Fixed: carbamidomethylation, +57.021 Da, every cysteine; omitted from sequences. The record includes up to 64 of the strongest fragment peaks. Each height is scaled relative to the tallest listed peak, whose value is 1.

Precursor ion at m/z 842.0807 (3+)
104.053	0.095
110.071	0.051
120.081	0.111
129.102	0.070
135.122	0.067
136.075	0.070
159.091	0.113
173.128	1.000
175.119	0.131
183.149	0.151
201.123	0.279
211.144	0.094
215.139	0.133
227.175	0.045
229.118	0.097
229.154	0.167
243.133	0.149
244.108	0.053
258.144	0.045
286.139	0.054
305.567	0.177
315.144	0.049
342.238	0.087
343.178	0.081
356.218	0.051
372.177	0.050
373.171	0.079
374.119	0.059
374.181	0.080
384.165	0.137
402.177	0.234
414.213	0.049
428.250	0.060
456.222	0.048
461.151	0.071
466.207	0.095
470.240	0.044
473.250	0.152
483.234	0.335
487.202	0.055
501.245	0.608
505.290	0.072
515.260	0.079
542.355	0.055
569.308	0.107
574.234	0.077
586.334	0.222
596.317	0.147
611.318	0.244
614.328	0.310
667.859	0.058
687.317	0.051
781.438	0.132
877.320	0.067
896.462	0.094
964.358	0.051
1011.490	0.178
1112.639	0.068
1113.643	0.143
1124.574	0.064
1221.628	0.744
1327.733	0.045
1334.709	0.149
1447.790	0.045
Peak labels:
175.12	y1
505.29	y4
781.44	y6
896.46	y7
1011.49	y8
1124.57	y9
1221.63	y10
611.32	y10++
1334.71	y11
667.86	y11++
1447.79	y12
201.12	b2
258.14	b3
373.17	b4
964.36	b9
173.13	a2
183.15	int. LP-CO
211.14	int. LP
215.14	int. EL-CO
227.18	int. LL
229.12	int. ID
243.13	int. EL
286.14	int. LGD
356.22	int. ELL
372.18	int. EEL
374.12	int. DEE
461.15	int. SDEE
487.20	int. DEEL
104.05	immonium M
136.08	immonium Y
Sequence: SLGDMSDEELLLPIDDYLAMKR (prob. 0.99)
Chemical formula: C109H178N26O38S2
Calculated monoisotopic mass: 2523.2237 Da
Precursor error: -1.3 ppm
Matched intensity: 52%
Taxon: Mus musculus
Residues whose order the peaks leave open: S1-L2, M5-E9, Y17-L18, A19-K21

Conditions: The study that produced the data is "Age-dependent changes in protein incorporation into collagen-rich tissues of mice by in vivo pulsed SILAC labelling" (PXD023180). The biological source of the sample is Mus musculus. The sample: treatment: pulsed SILAC heavy lysine diet. Proteins were proteolysed with trypsin. Precursor fragmentation: HCD.